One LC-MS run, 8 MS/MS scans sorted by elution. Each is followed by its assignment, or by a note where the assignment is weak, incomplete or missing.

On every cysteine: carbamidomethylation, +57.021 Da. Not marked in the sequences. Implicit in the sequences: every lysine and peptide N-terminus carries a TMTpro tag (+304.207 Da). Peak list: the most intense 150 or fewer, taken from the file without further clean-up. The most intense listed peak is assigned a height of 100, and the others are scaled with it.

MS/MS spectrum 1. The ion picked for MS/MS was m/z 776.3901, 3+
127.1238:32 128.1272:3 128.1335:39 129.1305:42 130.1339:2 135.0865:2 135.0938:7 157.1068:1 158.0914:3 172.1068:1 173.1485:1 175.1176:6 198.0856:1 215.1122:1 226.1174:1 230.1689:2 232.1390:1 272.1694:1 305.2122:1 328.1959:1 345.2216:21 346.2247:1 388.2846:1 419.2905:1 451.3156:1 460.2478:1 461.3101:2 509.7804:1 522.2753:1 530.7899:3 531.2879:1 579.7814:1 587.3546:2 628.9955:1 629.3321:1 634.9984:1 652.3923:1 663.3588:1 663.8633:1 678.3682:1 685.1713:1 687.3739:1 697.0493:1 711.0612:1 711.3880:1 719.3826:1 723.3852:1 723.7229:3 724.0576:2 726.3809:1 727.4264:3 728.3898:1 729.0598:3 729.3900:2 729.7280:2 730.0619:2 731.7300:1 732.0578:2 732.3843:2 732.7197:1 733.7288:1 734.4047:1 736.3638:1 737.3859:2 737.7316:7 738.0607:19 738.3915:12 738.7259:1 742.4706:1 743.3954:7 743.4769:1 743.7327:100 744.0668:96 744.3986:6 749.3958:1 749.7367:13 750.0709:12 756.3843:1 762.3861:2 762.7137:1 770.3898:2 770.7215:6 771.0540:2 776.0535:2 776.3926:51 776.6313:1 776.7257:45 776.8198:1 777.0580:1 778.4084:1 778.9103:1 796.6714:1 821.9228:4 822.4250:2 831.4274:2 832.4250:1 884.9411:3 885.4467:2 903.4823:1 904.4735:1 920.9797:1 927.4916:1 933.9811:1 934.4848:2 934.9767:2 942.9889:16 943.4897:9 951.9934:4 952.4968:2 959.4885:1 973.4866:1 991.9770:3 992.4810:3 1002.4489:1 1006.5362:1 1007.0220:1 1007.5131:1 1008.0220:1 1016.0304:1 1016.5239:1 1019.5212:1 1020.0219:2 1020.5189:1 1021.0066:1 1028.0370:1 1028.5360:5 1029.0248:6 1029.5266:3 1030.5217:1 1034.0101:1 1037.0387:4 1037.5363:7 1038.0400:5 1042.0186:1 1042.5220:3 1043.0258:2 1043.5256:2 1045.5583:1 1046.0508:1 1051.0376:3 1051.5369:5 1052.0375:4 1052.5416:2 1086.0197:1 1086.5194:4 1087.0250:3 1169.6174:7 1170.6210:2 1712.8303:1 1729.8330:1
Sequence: RGS[Phospho]STERPQLGSQVDLGR
Posterior probability: 0.85
Alternatives: RGSS[Phospho]TERPQLGSQVDLGR, probability 0.10
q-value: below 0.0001; Measured neutral mass: 2326.148 Da; Order not shown by the fragments: G2-S3, T5-E6, P8-L10, G11-S12, Q13-V14
Assignments for the first candidate: tag reporter 127.1238 | tag reporter 128.1272 | tag reporter 128.1335 | tag reporter 129.1305 | tag reporter 130.1339 | y1-H2O 157.1068 | y1-NH3 158.0914 | y1 175.1176 | y2-NH3 215.1122 | internal PQ 226.1174 | y2 232.1390 | intact tag 305.2122 | y3-NH3 328.1959 | y3 345.2216 | y3 13C 346.2247 | y4 460.2478 | b1 461.3101 | b7-H3PO4^2+ 530.7899 | b7-H3PO4^2+ 13C 531.2879 | b7^2+ 579.7814 | b3-H3PO4 587.3546 | y12^2+ 663.3588 | y12^2+ 13C 663.8633 | y6 687.3739 | prec-H3PO4^3+ 743.7327 | prec-H3PO4^3+ 13C 744.0668 | prec-H3PO4^3+ 13C2 744.3986 | prec-H2O^3+ 770.3898 | prec-NH3^3+ 770.7215 | prec-NH3^3+ 13C 771.0540 | prec^3+ 776.3926 | prec^3+ 13C 776.7257 | prec^3+ 13C2 777.0580 | y14^2+ 778.4084 | y14^2+ 13C 778.9103 | y15^2+ 821.9228 | y15^2+ 13C 822.4250 | y8 831.4274 | y8 13C 832.4250 | b6-H3PO4 904.4735 | y9-NH3 927.4916 | b15-H3PO4^2+ 942.9889 | b15-H3PO4^2+ 13C 943.4897 | b15^2+ 991.9770 | b15^2+ 13C 992.4810 | b6 1002.4489 | b17-H3PO4^2+ 1028.0370 | y11 1169.6174 | y11 13C 1170.6210

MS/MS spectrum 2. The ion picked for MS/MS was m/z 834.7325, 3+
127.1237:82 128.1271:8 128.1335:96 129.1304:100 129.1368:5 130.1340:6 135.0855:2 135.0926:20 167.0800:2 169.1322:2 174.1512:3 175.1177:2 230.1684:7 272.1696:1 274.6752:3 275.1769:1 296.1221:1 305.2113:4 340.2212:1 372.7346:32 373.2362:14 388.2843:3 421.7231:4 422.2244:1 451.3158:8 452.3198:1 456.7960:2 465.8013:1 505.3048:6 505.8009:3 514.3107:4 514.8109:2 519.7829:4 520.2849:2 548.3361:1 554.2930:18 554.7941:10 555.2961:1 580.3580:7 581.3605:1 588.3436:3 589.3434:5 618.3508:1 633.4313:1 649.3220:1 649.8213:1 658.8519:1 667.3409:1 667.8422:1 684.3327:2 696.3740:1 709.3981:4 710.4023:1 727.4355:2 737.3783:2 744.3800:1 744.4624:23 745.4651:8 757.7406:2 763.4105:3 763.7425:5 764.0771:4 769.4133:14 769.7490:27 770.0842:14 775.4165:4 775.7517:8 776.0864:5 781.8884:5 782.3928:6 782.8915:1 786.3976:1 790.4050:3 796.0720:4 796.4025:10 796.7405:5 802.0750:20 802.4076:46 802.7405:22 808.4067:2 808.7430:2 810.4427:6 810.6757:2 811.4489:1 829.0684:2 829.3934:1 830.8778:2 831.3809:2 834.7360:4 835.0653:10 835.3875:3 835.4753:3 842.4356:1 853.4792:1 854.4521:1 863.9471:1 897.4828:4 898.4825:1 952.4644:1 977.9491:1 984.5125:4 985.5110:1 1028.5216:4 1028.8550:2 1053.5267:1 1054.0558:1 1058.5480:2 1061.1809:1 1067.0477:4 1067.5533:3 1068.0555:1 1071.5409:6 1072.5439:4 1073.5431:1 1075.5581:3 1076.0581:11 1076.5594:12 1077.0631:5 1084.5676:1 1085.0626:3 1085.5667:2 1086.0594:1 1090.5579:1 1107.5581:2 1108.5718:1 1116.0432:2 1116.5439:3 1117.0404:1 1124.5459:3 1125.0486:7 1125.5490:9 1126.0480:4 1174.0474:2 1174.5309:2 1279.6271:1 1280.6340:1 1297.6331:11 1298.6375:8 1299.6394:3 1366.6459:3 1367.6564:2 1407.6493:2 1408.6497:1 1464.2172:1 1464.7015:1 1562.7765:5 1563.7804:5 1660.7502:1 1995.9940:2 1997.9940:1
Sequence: SRLT[Phospho]PVS[Phospho]PESSSTEEK
Posterior probability: 0.90
Alternatives: S[Phospho]RLTPVS[Phospho]PESSSTEEK, probability 0.05
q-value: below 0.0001; Measured neutral mass: 2501.176 Da; Order not shown by the fragments: S1-R2, L3-T4, P5-V6, P8-E9
Assignments for the first candidate: tag reporter 127.1237 | tag reporter 128.1271 | tag reporter 128.1335 | tag reporter 129.1304 | tag reporter 129.1368 | tag reporter 130.1340 | b2^2+ 274.6752 | b2^2+ 13C 275.1769 | intact tag 305.2113 | b4-H3PO4^2+ 372.7346 | b4-H3PO4^2+ 13C 373.2362 | b4^2+ 421.7231 | b4^2+ 13C 422.2244 | y1 451.3158 | y1 13C 452.3198 | b6^2+ 519.7829 | b6^2+ 13C 520.2849 | b7-H3PO4^2+ 554.2930 | b7-H3PO4^2+ 13C 554.7941 | b7-H3PO4^2+ 13C2 555.2961 | y2 580.3580 | y2 13C 581.3605 | a3 633.4313 | y9^2+ 649.3220 | y9^2+ 13C 649.8213 | b9-H3PO4^2+ 667.3409 | b9-H3PO4^2+ 13C 667.8422 | y3 709.3981 | y3 13C 710.4023 | b4-H3PO4 744.4624 | b4-H3PO4 13C 745.4651 | y12-H3PO4^2+ 781.8884 | y12-H3PO4^2+ 13C 782.3928 | y12-H3PO4^2+ 13C2 782.8915 | prec-H3PO4^3+ 802.0750 | prec-H3PO4^3+ 13C 802.4076 | prec-H3PO4^3+ 13C2 802.7405 | y4 810.4427 | y4 13C 811.4489 | y12^2+ 830.8778 | y12^2+ 13C 831.3809 | prec^3+ 834.7360 | prec^3+ 13C 835.0653 | b4 842.4356 | y5 897.4828 | y5 13C 898.4825 | y6 984.5125 | y6 13C 985.5110 | y7-H2O 1053.5267 | y7 1071.5409 | y7 13C 1072.5439 | y7 13C2 1073.5431 | y9-H2O 1279.6271 | y9-H2O 13C 1280.6340 | y9 1297.6331 | y9 13C 1298.6375 | y9 13C2 1299.6394 | y10-H3PO4 1366.6459 | y10-H3PO4 13C 1367.6564 | y12-H3PO4 1562.7765 | y12-H3PO4 13C 1563.7804 | y12 1660.7502

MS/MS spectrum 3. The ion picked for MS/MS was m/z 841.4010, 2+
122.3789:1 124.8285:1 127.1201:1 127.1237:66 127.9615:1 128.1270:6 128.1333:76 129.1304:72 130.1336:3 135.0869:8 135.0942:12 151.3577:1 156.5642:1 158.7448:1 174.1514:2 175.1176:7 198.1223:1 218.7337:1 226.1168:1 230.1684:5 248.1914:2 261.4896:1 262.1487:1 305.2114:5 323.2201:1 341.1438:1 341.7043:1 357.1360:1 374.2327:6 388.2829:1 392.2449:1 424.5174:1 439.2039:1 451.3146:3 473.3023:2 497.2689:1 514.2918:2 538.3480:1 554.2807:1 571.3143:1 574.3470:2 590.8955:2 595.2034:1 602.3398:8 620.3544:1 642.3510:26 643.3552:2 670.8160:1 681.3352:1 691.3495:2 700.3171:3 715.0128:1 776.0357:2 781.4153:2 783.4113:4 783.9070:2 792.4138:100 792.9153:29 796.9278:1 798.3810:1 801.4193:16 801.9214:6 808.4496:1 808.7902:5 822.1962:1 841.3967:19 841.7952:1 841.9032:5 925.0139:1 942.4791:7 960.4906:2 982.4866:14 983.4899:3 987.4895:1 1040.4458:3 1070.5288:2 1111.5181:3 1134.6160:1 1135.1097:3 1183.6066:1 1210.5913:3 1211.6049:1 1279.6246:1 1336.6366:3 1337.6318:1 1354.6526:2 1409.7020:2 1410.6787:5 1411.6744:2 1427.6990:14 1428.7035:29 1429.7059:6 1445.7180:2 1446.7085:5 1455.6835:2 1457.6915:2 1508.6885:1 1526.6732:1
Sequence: S[Phospho]VEPQDAGPLER
Posterior probability: 0.99
Alternatives: none found
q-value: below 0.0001; Measured neutral mass: 1680.787 Da; Order not shown by the fragments: P4-D6, P9-E11
Assignments: tag reporter 127.1201 | tag reporter 127.1237 | tag reporter 128.1270 | tag reporter 128.1333 | tag reporter 129.1304 | tag reporter 130.1336 | y1 175.1176 | internal PQ-CO 198.1223 | internal PQ 226.1168 | intact tag 305.2114 | internal PQD 341.1438 | b2-H3PO4 473.3023 | y4-NH3 497.2689 | y4 514.2918 | y5-NH3 554.2807 | y5 571.3143 | b3-H3PO4 602.3398 | y6 642.3510 | y6 13C 643.3552 | b3 700.3171 | prec-H3PO4^2+ 792.4138 | prec-H3PO4^2+ 13C 792.9153 | prec^2+ 841.3967 | prec^2+ 13C 841.9032 | b6-H3PO4 942.4791 | y9 982.4866 | y9 13C 983.4899 | b6 1040.4458 | b8-H3PO4 1070.5288 | y10 1111.5181 | y11 1210.5913 | y11 13C 1211.6049 | b11-H3PO4 1409.7020

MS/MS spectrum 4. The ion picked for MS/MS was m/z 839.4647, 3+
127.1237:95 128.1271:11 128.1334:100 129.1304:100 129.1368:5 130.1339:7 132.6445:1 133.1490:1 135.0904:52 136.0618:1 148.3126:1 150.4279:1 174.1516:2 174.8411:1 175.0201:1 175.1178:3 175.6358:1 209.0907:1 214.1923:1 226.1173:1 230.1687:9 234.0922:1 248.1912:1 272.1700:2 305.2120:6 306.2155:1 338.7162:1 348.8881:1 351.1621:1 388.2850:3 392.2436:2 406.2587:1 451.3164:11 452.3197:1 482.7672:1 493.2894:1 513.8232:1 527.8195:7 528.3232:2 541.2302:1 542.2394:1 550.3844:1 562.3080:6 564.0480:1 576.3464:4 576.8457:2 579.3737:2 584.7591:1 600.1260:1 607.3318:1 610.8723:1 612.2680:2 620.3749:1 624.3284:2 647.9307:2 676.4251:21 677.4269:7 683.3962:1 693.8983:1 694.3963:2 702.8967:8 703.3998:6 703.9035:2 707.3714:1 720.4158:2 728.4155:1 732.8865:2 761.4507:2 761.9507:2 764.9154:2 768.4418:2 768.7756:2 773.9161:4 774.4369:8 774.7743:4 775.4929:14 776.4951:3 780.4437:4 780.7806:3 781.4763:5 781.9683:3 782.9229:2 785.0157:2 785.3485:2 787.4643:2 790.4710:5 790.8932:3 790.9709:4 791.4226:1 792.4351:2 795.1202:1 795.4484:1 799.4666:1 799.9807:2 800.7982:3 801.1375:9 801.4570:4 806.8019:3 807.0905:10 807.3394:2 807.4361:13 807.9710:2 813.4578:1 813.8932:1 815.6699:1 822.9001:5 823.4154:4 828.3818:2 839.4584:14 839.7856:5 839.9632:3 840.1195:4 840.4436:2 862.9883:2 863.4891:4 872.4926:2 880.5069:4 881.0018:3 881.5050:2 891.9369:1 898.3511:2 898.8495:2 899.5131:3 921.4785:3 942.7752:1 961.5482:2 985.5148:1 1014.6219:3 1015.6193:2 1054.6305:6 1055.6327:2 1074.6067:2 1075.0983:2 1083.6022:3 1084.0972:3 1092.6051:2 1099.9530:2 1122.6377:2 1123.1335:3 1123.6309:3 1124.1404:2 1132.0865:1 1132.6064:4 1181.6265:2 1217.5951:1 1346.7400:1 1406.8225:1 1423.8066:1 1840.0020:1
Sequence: TSKEPPSS[Phospho]PLQPQK
Posterior probability: 0.85
Alternatives: TSKEPPS[Phospho]SPLQPQK, probability 0.15
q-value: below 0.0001; Measured neutral mass: 2515.372 Da; Order not shown by the fragments: K3-E4, P6-S7, P9-Q11
Assignments for the first candidate: tag reporter 127.1237 | tag reporter 128.1271 | tag reporter 128.1334 | tag reporter 129.1304 | tag reporter 129.1368 | tag reporter 130.1339 | tag reporter 133.1490 | intact tag 305.2120 | intact tag 13C 306.2155 | y3^2+ 338.7162 | b1 406.2587 | y1 451.3164 | y1 13C 452.3197 | b2 493.2894 | b4^2+ 527.8195 | b4^2+ 13C 528.3232 | b5^2+ 576.3464 | b5^2+ 13C 576.8457 | y2 579.3737 | y3 676.4251 | y3 13C 677.4269 | b8-H3PO4^2+ 702.8967 | b8-H3PO4^2+ 13C 703.3998 | b8-H3PO4^2+ 13C2 703.9035 | y4-NH3 787.4643 | prec-H3PO4^3+ 806.8019 | b10-H3PO4^2+ 807.9710 | prec^3+ 839.4584 | prec^3+ 13C 839.7856 | prec^3+ 13C2 840.1195 | y6 1014.6219 | y6 13C 1015.6193 | b4 1054.6305 | b4 13C 1055.6327 | y7 1181.6265

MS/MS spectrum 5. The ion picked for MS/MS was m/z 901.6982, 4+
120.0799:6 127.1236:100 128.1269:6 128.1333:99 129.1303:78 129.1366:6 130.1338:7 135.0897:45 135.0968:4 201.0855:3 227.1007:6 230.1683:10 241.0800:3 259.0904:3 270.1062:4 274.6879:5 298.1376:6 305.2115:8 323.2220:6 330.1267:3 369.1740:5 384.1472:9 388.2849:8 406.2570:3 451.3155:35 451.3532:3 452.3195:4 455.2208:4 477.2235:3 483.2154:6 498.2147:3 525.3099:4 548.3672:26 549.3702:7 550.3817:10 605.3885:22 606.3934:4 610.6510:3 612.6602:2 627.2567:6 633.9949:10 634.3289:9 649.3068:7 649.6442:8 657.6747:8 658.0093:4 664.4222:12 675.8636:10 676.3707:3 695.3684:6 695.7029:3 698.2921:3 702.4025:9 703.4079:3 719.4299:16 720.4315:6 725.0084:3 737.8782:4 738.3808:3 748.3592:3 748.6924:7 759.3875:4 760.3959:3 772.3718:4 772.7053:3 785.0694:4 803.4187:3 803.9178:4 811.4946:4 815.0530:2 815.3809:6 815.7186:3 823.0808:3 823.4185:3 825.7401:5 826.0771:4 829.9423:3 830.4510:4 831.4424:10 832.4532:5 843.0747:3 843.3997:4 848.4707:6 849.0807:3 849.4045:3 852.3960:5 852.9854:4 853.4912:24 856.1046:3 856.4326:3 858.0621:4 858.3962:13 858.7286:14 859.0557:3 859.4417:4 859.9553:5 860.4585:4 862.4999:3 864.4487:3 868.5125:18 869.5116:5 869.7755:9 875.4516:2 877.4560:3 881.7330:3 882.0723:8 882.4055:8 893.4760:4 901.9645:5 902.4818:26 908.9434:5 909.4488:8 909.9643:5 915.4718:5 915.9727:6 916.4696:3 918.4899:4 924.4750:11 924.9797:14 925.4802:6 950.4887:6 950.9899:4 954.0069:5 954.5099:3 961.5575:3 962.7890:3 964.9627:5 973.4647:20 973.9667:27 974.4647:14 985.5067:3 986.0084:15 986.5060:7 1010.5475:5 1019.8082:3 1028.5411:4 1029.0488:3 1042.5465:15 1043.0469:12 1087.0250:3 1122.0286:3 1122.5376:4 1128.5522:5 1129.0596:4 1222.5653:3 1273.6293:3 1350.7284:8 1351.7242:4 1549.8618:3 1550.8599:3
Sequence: THTDS[Phospho]SEKELEPEAAEEALENGPK
Posterior probability: 0.65
Alternatives: THTDSS[Phospho]EKELEPEAAEEALENGPK, probability 0.30
Measured neutral mass: 3602.764 Da
Assignments for the first candidate: tag reporter 127.1236 | tag reporter 128.1269 | tag reporter 128.1333 | tag reporter 129.1303 | tag reporter 129.1366 | tag reporter 130.1338 | y2^2+ 274.6879 | internal PEA 298.1376 | intact tag 305.2115 | internal AEE 330.1267 | internal PEAA 369.1740 | b1 406.2570 | y1 451.3155 | y1 13C 452.3195 | internal PEAAE 498.2147 | b2-H2O 525.3099 | y2 548.3672 | y2 13C 549.3702 | y3 605.3885 | y3 13C 606.3934 | internal PEAAEE 627.2567 | b11^3+ 649.3068 | b11^3+ 13C 649.6442 | y4-NH3 702.4025 | y4-NH3 13C 703.4079 | y4 719.4299 | y4 13C 720.4315 | b14^3+ 748.3592 | b14^3+ 13C 748.6924 | b4 759.3875 | b4 13C 760.3959 | b9-H3PO4^2+ 803.4187 | b9-H3PO4^2+ 13C 803.9178 | b16^3+ 815.0530 | b16^3+ 13C 815.3809 | b16^3+ 13C2 815.7186 | y5-H2O 830.4510 | y5-NH3 831.4424 | y5-NH3 13C 832.4532 | y5 848.4707 | b9^2+ 852.3960 | b17^3+ 858.0621 | b10-H3PO4^2+ 859.9553 | b10-H3PO4^2+ 13C 860.4585 | y18^3+ 864.4487 | b18^3+ 881.7330 | b18^3+ 13C 882.0723 | b18^3+ 13C2 882.4055 | b10^2+ 908.9434 | b10^2+ 13C 909.4488 | b11-H3PO4^2+ 924.4750 | b11-H3PO4^2+ 13C 924.9797 | b11-H3PO4^2+ 13C2 925.4802 | y6 961.5575 | b11^2+ 973.4647 | b11^2+ 13C 973.9667 | b11^2+ 13C2 974.4647 | b14^2+ 1122.0286 | b14^2+ 13C 1122.5376

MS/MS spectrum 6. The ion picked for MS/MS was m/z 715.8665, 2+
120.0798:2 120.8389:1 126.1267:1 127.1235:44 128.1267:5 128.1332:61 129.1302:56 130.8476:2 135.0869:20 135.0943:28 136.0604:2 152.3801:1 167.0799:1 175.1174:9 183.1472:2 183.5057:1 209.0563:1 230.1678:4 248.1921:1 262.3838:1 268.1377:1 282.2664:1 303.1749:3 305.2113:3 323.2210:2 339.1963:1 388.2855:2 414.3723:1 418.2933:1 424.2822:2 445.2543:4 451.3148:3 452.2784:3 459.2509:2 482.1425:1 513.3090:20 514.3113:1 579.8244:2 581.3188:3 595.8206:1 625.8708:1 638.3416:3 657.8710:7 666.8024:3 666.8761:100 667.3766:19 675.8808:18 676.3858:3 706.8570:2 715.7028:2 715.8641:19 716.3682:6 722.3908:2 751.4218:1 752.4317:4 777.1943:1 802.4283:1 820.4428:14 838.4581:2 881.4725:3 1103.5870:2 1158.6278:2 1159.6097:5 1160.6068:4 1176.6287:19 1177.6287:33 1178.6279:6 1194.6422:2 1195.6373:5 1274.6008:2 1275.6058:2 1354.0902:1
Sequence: FEGLS[Phospho]PLQR
Posterior probability: 0.99
Alternatives: none found
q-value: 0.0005; Measured neutral mass: 1429.718 Da; Order not shown by the fragments: P6-L7
Assignments: immonium F 120.0798 | tag reporter 126.1267 | tag reporter 127.1235 | tag reporter 128.1267 | tag reporter 128.1332 | tag reporter 129.1302 | y1 175.1174 | y2 303.1749 | intact tag 305.2113 | a1 424.2822 | b1 452.2784 | y4 513.3090 | y4 13C 514.3113 | b2 581.3188 | b3 638.3416 | prec-H3PO4^2+ 666.8761 | prec-H3PO4^2+ 13C 667.3766 | prec-H2O^2+ 706.8570 | prec^2+ 715.8641 | prec^2+ 13C 716.3682 | b4 751.4218 | y7-H3PO4 752.4317 | b5-H3PO4 820.4428 | y8-H3PO4 881.4725 | b8-H3PO4 1158.6278

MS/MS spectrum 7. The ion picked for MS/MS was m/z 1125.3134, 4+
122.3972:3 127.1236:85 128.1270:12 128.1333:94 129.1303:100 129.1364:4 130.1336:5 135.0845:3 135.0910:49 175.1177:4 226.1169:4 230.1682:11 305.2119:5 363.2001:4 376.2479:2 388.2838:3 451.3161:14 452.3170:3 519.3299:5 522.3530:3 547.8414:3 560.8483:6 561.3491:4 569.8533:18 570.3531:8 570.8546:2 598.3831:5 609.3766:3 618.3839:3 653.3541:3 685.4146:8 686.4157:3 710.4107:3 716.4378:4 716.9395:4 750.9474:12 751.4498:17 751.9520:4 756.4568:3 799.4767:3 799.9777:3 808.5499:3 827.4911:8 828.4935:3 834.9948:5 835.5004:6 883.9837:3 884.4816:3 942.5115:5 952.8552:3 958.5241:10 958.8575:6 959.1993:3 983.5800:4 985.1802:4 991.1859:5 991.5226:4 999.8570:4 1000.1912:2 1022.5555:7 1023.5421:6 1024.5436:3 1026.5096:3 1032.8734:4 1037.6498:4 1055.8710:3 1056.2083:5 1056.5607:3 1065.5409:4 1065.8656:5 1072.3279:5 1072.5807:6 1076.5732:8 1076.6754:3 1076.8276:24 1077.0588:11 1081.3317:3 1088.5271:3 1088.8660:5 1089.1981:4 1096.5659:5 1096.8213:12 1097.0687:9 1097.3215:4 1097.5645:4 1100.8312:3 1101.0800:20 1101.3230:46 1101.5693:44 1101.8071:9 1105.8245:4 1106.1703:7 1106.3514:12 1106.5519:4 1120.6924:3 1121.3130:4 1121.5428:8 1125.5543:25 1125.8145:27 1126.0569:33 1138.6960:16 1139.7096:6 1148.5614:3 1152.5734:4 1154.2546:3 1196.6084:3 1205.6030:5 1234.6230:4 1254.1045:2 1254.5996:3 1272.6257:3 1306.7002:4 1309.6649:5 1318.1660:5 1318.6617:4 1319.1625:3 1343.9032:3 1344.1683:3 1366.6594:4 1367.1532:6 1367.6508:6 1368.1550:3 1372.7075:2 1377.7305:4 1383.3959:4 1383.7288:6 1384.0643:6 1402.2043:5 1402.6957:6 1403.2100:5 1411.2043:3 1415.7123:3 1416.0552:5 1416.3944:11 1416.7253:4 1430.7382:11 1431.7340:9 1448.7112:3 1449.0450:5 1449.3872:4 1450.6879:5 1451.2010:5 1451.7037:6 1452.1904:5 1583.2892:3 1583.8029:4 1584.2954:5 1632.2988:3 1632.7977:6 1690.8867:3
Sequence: AKTQTPPVS[Phospho]PAPQPTEERLPSS[Phospho]PVYEDAASFK
Posterior probability: 0.70
Alternatives: AKTQTPPVS[Phospho]PAPQPTEERLPS[Phospho]SPVYEDAASFK, probability 0.20; AKTQTPPVS[Phospho]PAPQPT[Phospho]EERLPSSPVYEDAASFK, probability 0.10
Measured neutral mass: 4497.224 Da
Assignments for the first candidate: tag reporter 127.1236 | tag reporter 128.1270 | tag reporter 128.1333 | tag reporter 129.1303 | tag reporter 129.1364 | tag reporter 130.1336 | intact tag 305.2119 | b1 376.2479 | y1 451.3161 | y1 13C 452.3170 | b4^2+ 519.3299 | b5-H2O^2+ 560.8483 | b5-H2O^2+ 13C 561.3491 | b5^2+ 569.8533 | b5^2+ 13C 570.3531 | b5^2+ 13C2 570.8546 | y2 598.3831 | b6-H2O^2+ 609.3766 | b6^2+ 618.3839 | y3 685.4146 | y3 13C 686.4157 | b8^2+ 716.4378 | b8^2+ 13C 716.9395 | b9-H3PO4^2+ 750.9474 | b9-H3PO4^2+ 13C 751.4498 | b9-H3PO4^2+ 13C2 751.9520 | y4 756.4568 | b10-H3PO4^2+ 799.4767 | b10-H3PO4^2+ 13C 799.9777 | b2 808.5499 | y5 827.4911 | y5 13C 828.4935 | b11-H3PO4^2+ 834.9948 | b11-H3PO4^2+ 13C 835.5004 | b11^2+ 883.9837 | b11^2+ 13C 884.4816 | y6 942.5115 | b4 1037.6498 | b23^3+ 1055.8710 | b23^3+ 13C 1056.2083 | y26^3+ 1088.5271 | y26^3+ 13C 1088.8660 | y26^3+ 13C2 1089.1981 | prec-H3PO4^4+ 1100.8312 | b5-H2O 1120.6924 | b5 1138.6960 | y8 1234.6230 | y19^2+ 1254.1045 | y19^2+ 13C 1254.5996 | y21^2+ 1366.6594 | y21^2+ 13C 1367.1532 | y21^2+ 13C2 1367.6508 | y21^2+ 13C3 1368.1550 | y10 1430.7382 | y10 13C 1431.7340 | y23^2+ 1450.6879 | y23^2+ 13C 1451.2010 | y23^2+ 13C2 1451.7037 | b23^2+ 1583.2892 | b23^2+ 13C 1583.8029 | b23^2+ 13C2 1584.2954

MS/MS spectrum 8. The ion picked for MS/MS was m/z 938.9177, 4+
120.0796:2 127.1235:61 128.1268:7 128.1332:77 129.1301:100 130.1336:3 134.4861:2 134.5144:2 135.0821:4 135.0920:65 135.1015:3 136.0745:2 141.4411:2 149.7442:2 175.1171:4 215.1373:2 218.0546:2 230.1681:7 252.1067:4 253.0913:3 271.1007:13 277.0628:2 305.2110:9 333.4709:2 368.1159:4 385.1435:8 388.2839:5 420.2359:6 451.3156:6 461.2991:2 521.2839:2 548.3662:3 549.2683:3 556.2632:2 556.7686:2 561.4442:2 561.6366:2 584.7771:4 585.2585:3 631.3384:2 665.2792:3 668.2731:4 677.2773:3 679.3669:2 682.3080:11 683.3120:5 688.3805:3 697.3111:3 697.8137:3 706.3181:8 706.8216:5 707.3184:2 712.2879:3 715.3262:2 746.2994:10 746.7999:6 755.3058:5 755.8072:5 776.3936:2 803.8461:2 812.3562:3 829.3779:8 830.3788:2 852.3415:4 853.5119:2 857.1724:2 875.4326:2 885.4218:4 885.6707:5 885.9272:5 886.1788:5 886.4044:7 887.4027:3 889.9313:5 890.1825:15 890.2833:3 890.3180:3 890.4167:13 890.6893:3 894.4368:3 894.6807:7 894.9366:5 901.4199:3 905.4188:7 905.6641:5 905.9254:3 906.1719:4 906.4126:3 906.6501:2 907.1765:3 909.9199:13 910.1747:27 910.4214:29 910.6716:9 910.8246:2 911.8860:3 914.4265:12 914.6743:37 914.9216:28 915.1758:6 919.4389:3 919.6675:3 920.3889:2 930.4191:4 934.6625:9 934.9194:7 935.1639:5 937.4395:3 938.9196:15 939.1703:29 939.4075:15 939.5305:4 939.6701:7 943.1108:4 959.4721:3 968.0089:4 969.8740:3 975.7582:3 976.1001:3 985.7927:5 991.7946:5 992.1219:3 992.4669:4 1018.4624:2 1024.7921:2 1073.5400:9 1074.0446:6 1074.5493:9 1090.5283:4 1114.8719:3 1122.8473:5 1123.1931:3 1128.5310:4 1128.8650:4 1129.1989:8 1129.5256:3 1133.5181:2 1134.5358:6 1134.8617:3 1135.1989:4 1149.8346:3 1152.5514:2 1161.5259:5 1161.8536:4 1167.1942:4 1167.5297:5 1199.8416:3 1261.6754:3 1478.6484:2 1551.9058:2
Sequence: DTYSDRS[Phospho]GSSS[Phospho]PDSEITELKFPSINHD
Posterior probability: 0.60
Alternatives: DTYSDRS[Phospho]GS[Phospho]SSPDSEITELKFPSINHD, probability 0.20; DTYSDRS[Phospho]GSS[Phospho]SPDSEITELKFPSINHD, probability 0.10
Measured neutral mass: 3751.642 Da
Assignments for the first candidate: immonium F 120.0796 | tag reporter 127.1235 | tag reporter 128.1268 | tag reporter 128.1332 | tag reporter 129.1301 | tag reporter 130.1336 | immonium Y 136.0745 | y2-H2O 253.0913 | y2 271.1007 | intact tag 305.2110 | y3-NH3 368.1159 | y3 385.1435 | b1 420.2359 | b2 521.2839 | internal PSINH 549.2683 | b7-H3PO4^2+ 556.2632 | b7-H3PO4^2+ 13C 556.7686 | b8-H3PO4^2+ 584.7771 | y5 585.2585 | y8^2+ 631.3384 | y6-NH3 665.2792 | b9-H2O^2+ 668.2731 | b9^2+ 677.2773 | y9-NH3^2+ 679.3669 | y6 682.3080 | y6 13C 683.3120 | b10-NH3^2+ 712.2879 | b11-H3PO4^2+ 755.3058 | b11-H3PO4^2+ 13C 755.8072 | y7-NH3 812.3562 | y7 829.3779 | y7 13C 830.3788 | b5 886.4044 | b5 13C 887.4027 | prec-H3PO4^4+ 914.4265 | prec-H3PO4^4+ 13C 914.6743 | prec-H3PO4^4+ 13C2 914.9216 | prec-H3PO4^4+ 13C3 915.1758 | prec-NH3^4+ 934.6625 | prec-NH3^4+ 13C 934.9194 | prec-NH3^4+ 13C2 935.1639 | prec^4+ 938.9196 | prec^4+ 13C 939.1703 | y16^2+ 1073.5400 | y16^2+ 13C 1074.0446 | y16^2+ 13C2 1074.5493 | b25^3+ 1161.5259 | b25^3+ 13C 1161.8536 | y8 1261.6754

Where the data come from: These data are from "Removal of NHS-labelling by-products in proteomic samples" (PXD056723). Species listed for the study: Homo sapiens and Bos taurus. The sample: strain: Expi293; material: cell line tryptic peptides; treatment: pooled quench conditions; extract: phosphopeptide enriched (Zr IMAC); pooled channels: Tris, hydroxylamine, methylamine quench. The peptides result from digestion with trypsin. Tandem mass spectra were obtained on Orbitrap Ascend by means of HCD fragmentation.